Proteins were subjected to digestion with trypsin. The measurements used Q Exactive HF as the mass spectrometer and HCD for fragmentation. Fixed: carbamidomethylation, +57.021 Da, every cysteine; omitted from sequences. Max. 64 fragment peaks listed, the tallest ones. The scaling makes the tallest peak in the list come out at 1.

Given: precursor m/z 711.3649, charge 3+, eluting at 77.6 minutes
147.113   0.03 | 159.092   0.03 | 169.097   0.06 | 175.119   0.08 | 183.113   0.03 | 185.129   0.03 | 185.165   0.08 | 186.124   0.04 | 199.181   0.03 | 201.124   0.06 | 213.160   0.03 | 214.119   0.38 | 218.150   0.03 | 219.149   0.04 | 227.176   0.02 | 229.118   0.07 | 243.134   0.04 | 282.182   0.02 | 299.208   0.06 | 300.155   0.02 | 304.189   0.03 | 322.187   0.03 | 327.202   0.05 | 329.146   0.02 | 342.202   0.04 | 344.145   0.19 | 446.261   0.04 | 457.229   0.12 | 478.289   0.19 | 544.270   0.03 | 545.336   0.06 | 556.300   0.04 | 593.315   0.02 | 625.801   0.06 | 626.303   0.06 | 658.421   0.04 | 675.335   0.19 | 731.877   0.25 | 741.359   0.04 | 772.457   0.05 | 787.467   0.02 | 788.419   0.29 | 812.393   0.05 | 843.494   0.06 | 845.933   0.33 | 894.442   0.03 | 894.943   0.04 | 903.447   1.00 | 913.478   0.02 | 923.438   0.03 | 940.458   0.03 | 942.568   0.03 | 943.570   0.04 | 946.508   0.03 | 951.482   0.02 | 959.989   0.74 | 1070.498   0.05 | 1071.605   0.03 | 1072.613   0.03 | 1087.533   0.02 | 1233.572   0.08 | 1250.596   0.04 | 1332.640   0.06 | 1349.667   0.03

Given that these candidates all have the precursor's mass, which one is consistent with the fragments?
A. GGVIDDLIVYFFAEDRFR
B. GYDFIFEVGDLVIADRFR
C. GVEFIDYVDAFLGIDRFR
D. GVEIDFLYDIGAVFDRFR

Option A, GGVIDDLIVYFFAEDRFR. b and y ions matched in the spectrum: 18 for A, 4 for B, 5 for C and 4 for D.

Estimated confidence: 0.99
Fragment ions: [(175.12, "y1"), (185.17, "internal-VI-CO"), (186.12, "a3"), (199.18, "internal-LI-CO"), (201.12, "internal-ID-CO"), (213.16, "internal-VI"), (214.12, "b3"), (227.18, "internal-LI"), (229.12, "internal-ID"), (299.21, "a4"), (322.19, "y2"), (327.20, "b4"), (342.20, "internal-DLI"), (344.15, "internal-IDD"), (457.23, "internal-IDDL"), (478.29, "y3"), (544.27, "y8(2+)"), (593.32, "y4"), (625.80, "y9(2+)"), (626.30, "y9(2+) M+1"), (675.34, "y10(2+)"), (731.88, "y11(2+)"), (788.42, "y12(2+)"), (845.93, "y13(2+)"), (894.44, "y14-H2O(2+)"), (894.94, "y14-H2O(2+) M+1"), (903.45, "y14(2+)"), (923.44, "y7-NH3"), (940.46, "y7"), (951.48, "y15-NH3(2+)"), (959.99, "y15(2+)"), (1070.50, "y8-NH3"), (1087.53, "y8"), (1233.57, "y9-NH3"), (1250.60, "y9"), (1332.64, "y10-NH3"), (1349.67, "y10")]